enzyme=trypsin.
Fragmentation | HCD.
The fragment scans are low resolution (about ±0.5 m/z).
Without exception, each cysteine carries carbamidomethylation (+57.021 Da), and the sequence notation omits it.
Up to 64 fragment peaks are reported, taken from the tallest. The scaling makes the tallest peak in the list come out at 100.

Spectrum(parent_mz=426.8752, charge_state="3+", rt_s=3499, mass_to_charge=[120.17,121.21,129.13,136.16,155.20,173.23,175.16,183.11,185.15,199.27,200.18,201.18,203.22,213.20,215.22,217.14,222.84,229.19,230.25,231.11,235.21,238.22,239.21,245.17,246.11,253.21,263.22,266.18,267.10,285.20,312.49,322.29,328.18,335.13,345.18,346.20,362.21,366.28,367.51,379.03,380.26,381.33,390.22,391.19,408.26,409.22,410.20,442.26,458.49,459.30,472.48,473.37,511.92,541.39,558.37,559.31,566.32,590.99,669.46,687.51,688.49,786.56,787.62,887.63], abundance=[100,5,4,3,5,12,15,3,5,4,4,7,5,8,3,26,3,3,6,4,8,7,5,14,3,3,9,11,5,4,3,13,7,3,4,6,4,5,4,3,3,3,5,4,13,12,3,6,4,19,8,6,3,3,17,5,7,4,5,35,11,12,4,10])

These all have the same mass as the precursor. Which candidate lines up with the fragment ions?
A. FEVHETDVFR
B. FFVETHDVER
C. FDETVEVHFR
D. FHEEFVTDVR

Choice C (FDETVEVHFR). Matches among the b and y ions: 3 for A, 5 for B, 10 for C and 5 for D.

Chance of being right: 99%
Peak labels: 120.17: immonium F; 175.16: y1; 235.21: a2; 245.17: b2-H2O; 263.22: b2; 322.29: y2; 459.30: y3; 541.39: y4-NH3; 558.37: y4; 559.31: y4 isotope; 669.46: y5-H2O; 687.51: y5; 688.49: y5 isotope; 786.56: y6; 787.62: y6 isotope; 887.63: y7